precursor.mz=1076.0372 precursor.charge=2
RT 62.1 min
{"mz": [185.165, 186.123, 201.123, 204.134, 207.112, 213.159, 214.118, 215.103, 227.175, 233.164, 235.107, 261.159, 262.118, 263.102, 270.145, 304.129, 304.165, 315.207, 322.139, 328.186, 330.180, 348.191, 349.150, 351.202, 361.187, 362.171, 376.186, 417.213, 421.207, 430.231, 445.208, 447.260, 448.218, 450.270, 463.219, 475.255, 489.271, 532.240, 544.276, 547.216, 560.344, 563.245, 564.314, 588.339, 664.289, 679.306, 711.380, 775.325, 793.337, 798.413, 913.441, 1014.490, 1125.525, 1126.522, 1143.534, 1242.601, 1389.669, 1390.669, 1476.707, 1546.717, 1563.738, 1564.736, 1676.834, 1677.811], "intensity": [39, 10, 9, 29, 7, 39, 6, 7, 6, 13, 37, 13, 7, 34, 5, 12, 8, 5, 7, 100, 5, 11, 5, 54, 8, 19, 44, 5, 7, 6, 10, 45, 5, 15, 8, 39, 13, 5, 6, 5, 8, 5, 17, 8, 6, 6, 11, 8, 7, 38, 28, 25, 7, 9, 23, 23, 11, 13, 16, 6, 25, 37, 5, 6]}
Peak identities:
204.134 → y2
351.202 → y3
450.270 → y4
564.314 → y5
711.380 → y6
798.413 → y7
913.441 → y8
1014.490 → y9
1143.534 → y10
1242.601 → y11
1389.669 → y12
1476.707 → y13
1563.738 → y14
213.159 → b2
328.186 → b3
475.255 → b4
588.339 → b5
186.123 → y2-H2O
1125.525 → y10-H2O
1546.717 → y14-NH3
185.165 → a2
447.260 → a4
560.344 → a5
201.123 → int(IS)
207.112 → int(SF-CO)
214.118 → int(NV)
215.103 → int(VD)
233.164 → int(FI-CO)
235.107 → int(SF)
261.159 → int(FI)
262.118 → int(FN)
263.102 → int(DF)
304.129 → int(SSF-H2O)
304.165 → int(VFG)
322.139 → int(SSF)
330.180 → int(FIS-H2O)
348.191 → int(FIS)
349.150 → int(SFN)
361.187 → int(FNV)
362.171 → int(VDF)
376.186 → int(DFI)
421.207 → int(SSFV)
448.218 → int(SFNV)
463.219 → int(DFIS)
1126.522 → y10-H2O 13C
1390.669 → y12 13C
1564.736 → y14 13C
Sequences that fit:
1) LVDFISSFVETN(deam)SFNVFGK (0.99)
Modifications: deamidation on N12
Elemental formula: C101H147N21O31
Mass error: +1.2 ppm
Backbone bonds with an ion: 16 of 18
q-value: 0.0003
Protein: YvlB/LiaX N-terminal domain-containing protein (Cthe_2130, A3DHA6)
Residues: 139-157
Taxon: Acetivibrio thermocellus
Measured neutral mass: 2150.060 Da

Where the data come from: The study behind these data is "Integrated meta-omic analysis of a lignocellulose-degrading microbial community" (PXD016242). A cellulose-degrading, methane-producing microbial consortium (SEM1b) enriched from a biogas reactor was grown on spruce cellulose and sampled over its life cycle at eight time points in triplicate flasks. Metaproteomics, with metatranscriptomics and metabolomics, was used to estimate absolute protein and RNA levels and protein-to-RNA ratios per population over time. Recorded for this sample: organism: SEM1b microbial consortium (Ruminiclostridium thermocellum, Coprothermobacter proteolyticus, Methanothermobacter thermautotrophicus and others); material: cells from culture; medium: spruce cellulose medium; time: 18 h. Cleavage enzyme: trypsin. For these measurements the instrument was Q Exactive and fragmentation was done by HCD.